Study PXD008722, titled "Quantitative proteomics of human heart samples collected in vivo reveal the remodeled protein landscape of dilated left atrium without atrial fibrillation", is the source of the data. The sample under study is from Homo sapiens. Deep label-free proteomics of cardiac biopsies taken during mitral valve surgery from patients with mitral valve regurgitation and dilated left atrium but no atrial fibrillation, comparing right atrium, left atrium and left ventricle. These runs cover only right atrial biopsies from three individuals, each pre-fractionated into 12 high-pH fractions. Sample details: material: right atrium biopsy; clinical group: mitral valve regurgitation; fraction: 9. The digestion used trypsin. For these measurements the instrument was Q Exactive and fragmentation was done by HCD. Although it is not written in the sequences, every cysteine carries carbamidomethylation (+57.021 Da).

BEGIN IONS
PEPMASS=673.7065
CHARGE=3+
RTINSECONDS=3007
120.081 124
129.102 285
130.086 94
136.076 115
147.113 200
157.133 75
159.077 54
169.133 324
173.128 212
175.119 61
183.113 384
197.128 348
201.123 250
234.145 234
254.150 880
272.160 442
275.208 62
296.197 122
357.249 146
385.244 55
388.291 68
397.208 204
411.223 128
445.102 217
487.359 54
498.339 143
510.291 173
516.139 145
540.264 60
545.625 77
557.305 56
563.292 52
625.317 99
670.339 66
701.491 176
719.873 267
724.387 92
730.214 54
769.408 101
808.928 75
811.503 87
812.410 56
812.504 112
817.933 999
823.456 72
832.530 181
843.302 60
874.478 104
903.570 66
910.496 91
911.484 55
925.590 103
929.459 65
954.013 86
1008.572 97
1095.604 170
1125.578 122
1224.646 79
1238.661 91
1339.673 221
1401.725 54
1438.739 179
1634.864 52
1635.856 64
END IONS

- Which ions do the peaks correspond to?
  147.113 is y1, 234.145 is y2, 397.208 is y3, 510.291 is y4, 625.317 is y5, 724.387 is y6, 823.456 is y7, 1008.572 is y9, 1095.604 is y10, 1224.646 is y11, 1339.673 is y12, 670.339 is y12++, 1438.739 is y13, 719.873 is y13++, 769.408 is y14++, 1634.864 is y15, 817.933 is y15++, 874.478 is y16++, 201.123 is b2, 272.160 is b3, 385.244 is b4, 129.102 is y1-H2O, 130.086 is y1-NH3, 808.928 is y15-H2O++, 183.113 is b2-H2O, 254.150 is b3-H2O, 173.128 is a2, 357.249 is a4, 159.077 is int. SA, 169.133 is int. PV-CO, 197.128 is int. PV, 296.197 is int. PVV, 411.223 is int. PVVD, 540.264 is int. PVVDE, 136.076 is Y immonium, 1635.856 is y15 isotope

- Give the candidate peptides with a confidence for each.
  ISALPVVDESGKVVDIYSK (confidence 99%)

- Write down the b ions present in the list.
  b2, b3 and b4.

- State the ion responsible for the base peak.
  Ion: y15++. m/z: 817.933. Corresponds to the last 15 residues (PVVDESGKVVDIYSK), charge 2+.

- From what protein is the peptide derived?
  5'-AMP-activated protein kinase subunit gamma-2 (PRKAG2, Q9UGJ0), residues 457 to 475.